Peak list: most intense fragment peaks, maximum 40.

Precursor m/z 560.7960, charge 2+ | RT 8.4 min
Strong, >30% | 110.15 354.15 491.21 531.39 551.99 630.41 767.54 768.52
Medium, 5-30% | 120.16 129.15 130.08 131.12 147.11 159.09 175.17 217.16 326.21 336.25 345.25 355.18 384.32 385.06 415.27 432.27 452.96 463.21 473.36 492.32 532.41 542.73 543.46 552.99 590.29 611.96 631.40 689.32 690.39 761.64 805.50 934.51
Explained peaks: [(175.17, "y1"), (345.25, "y3"), (432.27, "y4"), (531.39, "y5"), (630.41, "y6"), (767.54, "y7"), (384.32, "y7²⁺"), (452.96, "y8²⁺"), (217.16, "b2"), (354.15, "b3"), (491.21, "b4"), (590.29, "b5"), (689.32, "b6"), (415.27, "y4-NH3"), (336.25, "b3-H2O"), (326.21, "a3"), (463.21, "a4"), (551.99, "p-H2O²⁺"), (110.15, "Imm-H"), (355.18, "b3 13C"), (492.32, "b4 13C"), (532.41, "y5 13C"), (631.40, "y6 13C"), (768.52, "y7 13C")]
Assignment: [+27.9949]-STHHVVSGLR (confidence 85%)
Modified residues: formylation on the N-terminus
Molecular formula: C47H77N17O15
Calculated monoisotopic mass: 1119.5785 Da
Mass error: -0.9 ppm
Bond coverage: 7 of 9
Neutral mass: 1119.577 Da

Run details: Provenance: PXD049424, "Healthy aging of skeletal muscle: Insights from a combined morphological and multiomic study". Species: Homo sapiens. Sample details: material: skeletal muscle biopsy; clinical group: healthy (no neuromuscular disorder); extract: whole tissue protein lysate, tryptic digest. Digestion protease: trypsin. Instrument: Orbitrap Fusion Lumos, HCD. Fragments were measured at unit resolution, so match them within 0.5 m/z.